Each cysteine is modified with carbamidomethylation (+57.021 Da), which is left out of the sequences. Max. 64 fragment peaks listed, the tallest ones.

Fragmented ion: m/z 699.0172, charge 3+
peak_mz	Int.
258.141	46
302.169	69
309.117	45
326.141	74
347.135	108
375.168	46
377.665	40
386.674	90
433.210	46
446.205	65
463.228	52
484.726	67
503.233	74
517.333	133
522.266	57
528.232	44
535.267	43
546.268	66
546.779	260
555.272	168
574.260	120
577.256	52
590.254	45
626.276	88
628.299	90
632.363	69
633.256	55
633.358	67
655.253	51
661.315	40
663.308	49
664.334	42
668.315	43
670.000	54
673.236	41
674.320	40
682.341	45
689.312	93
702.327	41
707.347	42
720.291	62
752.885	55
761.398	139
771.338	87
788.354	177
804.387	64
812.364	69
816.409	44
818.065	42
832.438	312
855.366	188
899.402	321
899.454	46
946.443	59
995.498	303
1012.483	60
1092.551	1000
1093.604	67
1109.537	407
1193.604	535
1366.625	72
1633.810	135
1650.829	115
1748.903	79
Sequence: AQM(ox)VQQSLTPYAEDLKEK (confidence 99%)
Modifications: oxidation on M3
Theoretical neutral mass: 2094.0303 Da
Mass error: -0.3 ppm
Explained intensity: 52%
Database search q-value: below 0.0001
Order not shown by the fragments: A1-M3, S7-L8, L15-K18
Matched peaks:
ion	m/z
y9	1092.551
y10	1193.604
y7	832.438
y8	995.498
y9²⁺	546.779
y6	761.398
y4	517.333
b5	574.260
b3	347.135
PYAEDL internal	689.312
b7-H2O	771.338
y15	1748.903
SLT internal	302.169
y5	632.363
a5	546.268
b4	446.205
y13-NH3²⁺	752.885
y2-H2O	258.141
QM(ox)V internal	375.168
TPYA internal	433.210
y14-H2O²⁺	816.409
b6	702.327

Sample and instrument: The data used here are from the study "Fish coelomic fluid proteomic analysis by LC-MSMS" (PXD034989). For digestion, trypsin was used. Instrument: timsTOF Pro.